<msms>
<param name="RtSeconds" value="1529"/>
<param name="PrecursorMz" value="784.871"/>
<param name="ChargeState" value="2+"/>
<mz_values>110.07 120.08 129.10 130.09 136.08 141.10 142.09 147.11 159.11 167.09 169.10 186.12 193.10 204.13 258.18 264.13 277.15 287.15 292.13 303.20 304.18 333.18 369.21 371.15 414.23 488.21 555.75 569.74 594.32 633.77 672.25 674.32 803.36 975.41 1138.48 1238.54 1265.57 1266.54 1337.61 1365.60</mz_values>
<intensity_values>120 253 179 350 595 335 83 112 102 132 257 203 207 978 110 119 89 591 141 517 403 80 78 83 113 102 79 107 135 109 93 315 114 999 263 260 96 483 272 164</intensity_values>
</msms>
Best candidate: none found

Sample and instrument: Species: Escherichia coli. Proteins were subjected to digestion with trypsin. Instrument: Q Exactive (fragmentation by HCD).